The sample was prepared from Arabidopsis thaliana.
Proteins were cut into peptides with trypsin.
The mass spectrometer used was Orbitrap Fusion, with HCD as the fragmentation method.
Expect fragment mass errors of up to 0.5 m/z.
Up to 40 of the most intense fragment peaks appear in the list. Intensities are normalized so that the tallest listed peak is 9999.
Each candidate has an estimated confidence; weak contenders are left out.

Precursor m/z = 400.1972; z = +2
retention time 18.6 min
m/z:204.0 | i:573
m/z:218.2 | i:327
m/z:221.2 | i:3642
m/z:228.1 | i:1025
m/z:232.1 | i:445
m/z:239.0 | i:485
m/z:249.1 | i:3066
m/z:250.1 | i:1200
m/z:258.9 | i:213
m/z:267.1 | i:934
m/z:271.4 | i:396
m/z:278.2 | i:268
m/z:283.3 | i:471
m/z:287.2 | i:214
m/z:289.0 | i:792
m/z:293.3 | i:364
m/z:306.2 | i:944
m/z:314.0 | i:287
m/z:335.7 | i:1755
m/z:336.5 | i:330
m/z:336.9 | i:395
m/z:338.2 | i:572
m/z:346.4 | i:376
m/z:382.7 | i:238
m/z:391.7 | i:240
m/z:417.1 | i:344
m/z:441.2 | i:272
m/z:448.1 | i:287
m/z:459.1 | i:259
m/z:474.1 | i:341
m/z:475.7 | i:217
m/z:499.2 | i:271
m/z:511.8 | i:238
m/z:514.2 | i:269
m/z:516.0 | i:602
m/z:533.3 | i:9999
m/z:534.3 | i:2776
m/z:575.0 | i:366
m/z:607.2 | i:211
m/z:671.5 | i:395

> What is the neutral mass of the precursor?
First m/z − 1.00728, then × 2: 798.380 Da.

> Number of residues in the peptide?
Residues: 7.

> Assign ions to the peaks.
- 249.1: b2-H2O
- 267.1: b2
- 306.2: y2 or b3-H2O
- 335.7: y6(2+)
- 533.3: y5
- 534.3: y5 M+1
- 607.2: b6-H2O

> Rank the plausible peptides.
EHGGIMR
Conf.: secure

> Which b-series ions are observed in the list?
b2.